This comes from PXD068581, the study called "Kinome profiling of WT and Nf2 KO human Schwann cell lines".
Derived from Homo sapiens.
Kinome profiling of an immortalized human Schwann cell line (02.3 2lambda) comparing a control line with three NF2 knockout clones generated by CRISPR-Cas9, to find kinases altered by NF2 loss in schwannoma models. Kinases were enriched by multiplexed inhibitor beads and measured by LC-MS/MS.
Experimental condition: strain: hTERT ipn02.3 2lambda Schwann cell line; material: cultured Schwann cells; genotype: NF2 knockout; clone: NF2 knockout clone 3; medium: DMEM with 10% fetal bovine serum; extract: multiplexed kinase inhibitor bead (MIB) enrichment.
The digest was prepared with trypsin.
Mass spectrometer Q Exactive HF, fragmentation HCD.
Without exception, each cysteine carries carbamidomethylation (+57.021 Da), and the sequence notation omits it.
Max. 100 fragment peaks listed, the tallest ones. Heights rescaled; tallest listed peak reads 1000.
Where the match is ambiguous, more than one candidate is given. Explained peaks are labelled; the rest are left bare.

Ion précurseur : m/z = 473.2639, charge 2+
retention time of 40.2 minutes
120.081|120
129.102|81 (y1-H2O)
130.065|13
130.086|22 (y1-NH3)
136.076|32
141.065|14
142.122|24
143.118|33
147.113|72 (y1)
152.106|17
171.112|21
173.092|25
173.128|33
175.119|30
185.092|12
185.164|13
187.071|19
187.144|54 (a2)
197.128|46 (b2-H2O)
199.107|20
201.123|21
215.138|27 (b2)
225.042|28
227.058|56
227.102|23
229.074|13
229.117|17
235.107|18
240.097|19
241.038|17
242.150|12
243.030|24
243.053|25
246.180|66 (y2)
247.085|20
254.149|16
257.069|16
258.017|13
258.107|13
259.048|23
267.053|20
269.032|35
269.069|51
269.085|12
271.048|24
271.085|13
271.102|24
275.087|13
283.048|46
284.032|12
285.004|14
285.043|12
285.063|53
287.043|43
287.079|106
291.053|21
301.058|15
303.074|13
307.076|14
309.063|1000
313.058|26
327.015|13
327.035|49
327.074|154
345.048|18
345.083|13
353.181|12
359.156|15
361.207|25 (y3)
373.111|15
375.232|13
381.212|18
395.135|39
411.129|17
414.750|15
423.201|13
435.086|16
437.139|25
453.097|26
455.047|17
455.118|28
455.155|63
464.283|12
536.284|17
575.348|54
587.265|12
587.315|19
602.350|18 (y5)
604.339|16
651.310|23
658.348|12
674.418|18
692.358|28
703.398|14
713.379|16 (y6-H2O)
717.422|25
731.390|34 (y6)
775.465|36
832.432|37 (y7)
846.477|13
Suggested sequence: LTEQLDVK (0.90)
Modified residues: none
Elemental formula: C41H72N10O15
Mass error: -4.9 ppm
Intensity explained: 13%
Precursor neutral mass: 944.513 Da
Stretches of unproven order: Q4-L5